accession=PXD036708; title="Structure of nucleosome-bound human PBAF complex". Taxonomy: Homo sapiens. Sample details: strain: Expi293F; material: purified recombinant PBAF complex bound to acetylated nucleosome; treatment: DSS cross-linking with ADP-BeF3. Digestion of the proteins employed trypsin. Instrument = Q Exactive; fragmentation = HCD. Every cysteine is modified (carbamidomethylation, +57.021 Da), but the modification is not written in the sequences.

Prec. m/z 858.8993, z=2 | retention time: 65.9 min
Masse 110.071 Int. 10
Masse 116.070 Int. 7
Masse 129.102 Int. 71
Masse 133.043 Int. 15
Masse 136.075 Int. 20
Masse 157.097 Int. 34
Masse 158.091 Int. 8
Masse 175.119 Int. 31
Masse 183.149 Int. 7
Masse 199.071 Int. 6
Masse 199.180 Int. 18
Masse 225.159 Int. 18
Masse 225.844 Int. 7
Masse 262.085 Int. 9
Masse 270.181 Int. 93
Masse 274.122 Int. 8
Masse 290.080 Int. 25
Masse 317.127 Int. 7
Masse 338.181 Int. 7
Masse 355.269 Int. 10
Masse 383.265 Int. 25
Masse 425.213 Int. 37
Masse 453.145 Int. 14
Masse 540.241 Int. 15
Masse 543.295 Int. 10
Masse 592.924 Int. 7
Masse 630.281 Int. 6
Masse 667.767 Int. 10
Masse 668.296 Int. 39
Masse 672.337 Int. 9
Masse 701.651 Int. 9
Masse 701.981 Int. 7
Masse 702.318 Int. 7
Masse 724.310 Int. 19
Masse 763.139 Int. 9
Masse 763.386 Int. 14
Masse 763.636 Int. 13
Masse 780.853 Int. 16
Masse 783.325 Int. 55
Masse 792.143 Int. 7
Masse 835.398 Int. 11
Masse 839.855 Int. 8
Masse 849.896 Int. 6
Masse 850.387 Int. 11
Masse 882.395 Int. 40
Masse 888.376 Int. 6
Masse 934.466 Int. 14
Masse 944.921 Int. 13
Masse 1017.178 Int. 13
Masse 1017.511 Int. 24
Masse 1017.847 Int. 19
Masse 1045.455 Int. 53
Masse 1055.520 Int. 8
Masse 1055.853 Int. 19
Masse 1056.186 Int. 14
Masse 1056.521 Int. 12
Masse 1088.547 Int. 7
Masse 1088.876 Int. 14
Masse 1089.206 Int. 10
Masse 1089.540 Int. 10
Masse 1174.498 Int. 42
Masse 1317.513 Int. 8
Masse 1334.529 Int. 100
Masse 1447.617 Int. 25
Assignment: GVLICEYVDQDSYR
Confidence in the match: 0.99
PTMs: only the fixed ones; Mass error: +0.9 ppm; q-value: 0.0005; Protein match: AT-rich interactive domain-containing protein 2 (ARID2, Q68CP9); Protein's organism: Homo sapiens; Measured neutral mass: 1715.784 Da; Specificity: one end was not made by the enzyme
Fragment assignments: 175.119 y1, 338.181 y2, 425.213 y3, 540.241 y4, 668.296 y5, 783.325 y6, 882.395 y7, 1045.455 y8, 1174.498 y9, 1334.529 y10, 667.767 y10++, 1447.617 y11, 724.310 y11++, 780.853 y12++, 157.097 b2, 270.181 b3, 383.265 b4, 543.295 b5, 672.337 b6, 835.398 b7, 934.466 b8, 158.091 y1-NH3, 1317.513 y10-NH3, 129.102 a2, 355.269 a4, 849.896 parent-H2O++, 850.387 parent-NH3++, 262.085 internal CE-CO, 274.122 internal IC, 290.080 internal CE, 453.145 internal CEY, 133.043 immonium C(cam), 136.075 immonium Y